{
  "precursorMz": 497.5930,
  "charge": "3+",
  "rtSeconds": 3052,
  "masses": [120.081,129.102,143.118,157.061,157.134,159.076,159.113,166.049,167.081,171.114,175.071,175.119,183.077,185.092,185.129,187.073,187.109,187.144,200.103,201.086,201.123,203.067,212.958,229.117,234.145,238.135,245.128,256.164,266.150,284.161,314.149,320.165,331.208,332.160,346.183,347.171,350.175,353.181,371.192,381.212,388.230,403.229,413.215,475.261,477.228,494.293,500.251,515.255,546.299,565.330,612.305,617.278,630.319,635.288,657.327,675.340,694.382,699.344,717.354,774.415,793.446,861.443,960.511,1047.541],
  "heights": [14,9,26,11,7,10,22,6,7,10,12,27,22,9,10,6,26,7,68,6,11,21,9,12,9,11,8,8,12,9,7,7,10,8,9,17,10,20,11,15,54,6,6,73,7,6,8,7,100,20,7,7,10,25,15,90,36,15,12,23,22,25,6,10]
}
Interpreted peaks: [(175.12, "y1 +R"), (331.21, "y3 +GV"), (388.23, "y4 +G"), (475.26, "y5 +S"), (238.14, "y5^2+"), (546.30, "y6 +A"), (675.34, "y7 +E"), (774.42, "y8 +V"), (861.44, "y9 +S"), (960.51, "y10 +V"), (1047.54, "y11 +S"), (200.10, "b2 +AQ"), (347.17, "b3 +F"), (630.32, "b6 +PSV"), (717.35, "b7 +S"), (657.33, "y7-18"), (183.08, "b2-17"), (699.34, "b7-18"), (159.08, "int(AS)"), (159.11, "int(SV-28)"), (167.08, "int(PS-18)"), (185.09, "int(PS)"), (187.11, "int(SV)"), (201.09, "int(EA)"), (201.12, "int(VE-28)"), (229.12, "int(VE)"), (245.13, "int(FP)"), (266.15, "int(PSV-18)"), (284.16, "int(PSV)"), (314.15, "int(FPS-18)"), (332.16, "int(FPS)"), (371.19, "int(PSVS)"), (120.08, "Imm-F")]
Peptide: AQFPSVSVEASGGVR [confident]
Modified residues: none; Calculated monoisotopic mass: 1489.7525 Da; Error: +3.1 ppm; Explained intensity: 67%; Cleavages seen: 12 of 14; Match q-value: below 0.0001; Source protein: Nicotinate-nucleotide pyrophosphorylase [carboxylating] (QPRT, Q3T063); Residues: 238-252; Protein's organism: Bos taurus; Measured neutral mass: 1489.757 Da; Residues whose order the peaks leave open: A1-Q2, G13-V14

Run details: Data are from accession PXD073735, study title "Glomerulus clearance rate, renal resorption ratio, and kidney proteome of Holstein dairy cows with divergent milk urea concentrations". Sampled organism(s): Bos taurus. Experimental condition: strain: German Holstein; material: kidney cortex and medulla; medium: total mixed ration, 15% crude protein. The digesting enzyme was trypsin. Acquired on Q Exactive HF.